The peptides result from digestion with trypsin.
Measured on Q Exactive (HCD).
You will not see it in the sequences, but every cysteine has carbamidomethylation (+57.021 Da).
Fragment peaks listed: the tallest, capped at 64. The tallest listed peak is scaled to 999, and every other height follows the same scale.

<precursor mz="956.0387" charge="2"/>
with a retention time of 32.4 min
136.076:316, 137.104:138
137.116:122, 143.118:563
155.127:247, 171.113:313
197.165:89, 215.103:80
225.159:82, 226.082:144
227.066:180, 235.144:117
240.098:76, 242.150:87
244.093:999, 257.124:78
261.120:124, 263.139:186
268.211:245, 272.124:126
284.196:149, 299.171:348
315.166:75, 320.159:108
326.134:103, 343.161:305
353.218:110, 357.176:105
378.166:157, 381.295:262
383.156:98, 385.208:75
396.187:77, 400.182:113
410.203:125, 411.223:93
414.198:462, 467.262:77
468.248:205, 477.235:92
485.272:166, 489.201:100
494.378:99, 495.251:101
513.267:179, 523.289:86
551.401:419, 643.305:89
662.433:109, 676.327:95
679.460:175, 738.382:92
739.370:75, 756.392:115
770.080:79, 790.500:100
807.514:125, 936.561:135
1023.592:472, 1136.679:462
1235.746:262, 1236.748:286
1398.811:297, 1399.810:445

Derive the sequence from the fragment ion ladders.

The precursor sits at m/z 956.0387 with charge 2+, so the neutral mass is 1910.063 Da.

Reading the y ions from the C-terminus, with water plus a proton (19.018) as the start:
y1 155.127: +136.109 = K(+8.01)
y2 268.211: +113.084 = L/I
y3 381.295: +113.084 = L/I
y4 494.378: +113.083 = L/I
y5 551.401: +57.023 = G
y6 679.460: +128.059 = Q
y7 807.514: +128.054 = Q
y8 936.561: +129.047 = E
y9 1023.592: +87.031 = S
y10 1136.679: +113.087 = L/I
y11 1235.746: +99.067 = V
y12 1398.811: +163.065 = Y
Final y -> MH+: 512.26 = an unresolved gap

b ladder as read from the N-terminus, with a proton (1.007) as the base:
b2 171.113: +170.106 = a gap, perhaps A + V, or G + L/I
b3 299.171: +128.058 = Q
b4 414.198: +115.027 = D
b5 513.267: +99.069 = V
b6 676.327: +163.060 = Y

These steps get as far as [gap 170.106]QDVYVLSEQQGLLLK(+8), leaving the gaps open. Mass does not tell L from I, so L stands for either.

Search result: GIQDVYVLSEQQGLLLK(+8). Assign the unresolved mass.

- GI: calculated 170.106, observed 170.106
Whole peptide: calculated 1910.060 Da, measured 1910.063.

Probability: 0.99
Marked peaks: 155.127: y(1); 268.211: y(2); 381.295: y(3); 494.378: y(4); 551.401: y(5); 679.460: y(6); 807.514: y(7); 936.561: y(8); 1023.592: y(9); 1136.679: y(10); 1235.746: y(11); 1398.811: y(12); 171.113: b(2); 299.171: b(3); 414.198: b(4); 513.267: b(5); 676.327: b(6); 137.116: y(1)-H2O; 662.433: y(6)-NH3; 396.187: b(4)-H2O; 495.251: b(5)-H2O; 143.118: a(2); 485.272: a(5); 215.103: internal-DV; 235.144: internal-VY-CO; 242.150: internal-IQ; 244.093: internal-QD; 257.124: internal-QQ; 263.139: internal-VY; 284.196: internal-GLL; 343.161: internal-QDV; 357.176: internal-IQD; 378.166: internal-DVY; 477.235: internal-DVYV; 136.076: Y immonium; 1236.748: y(11) isotope; 1399.810: y(12) isotope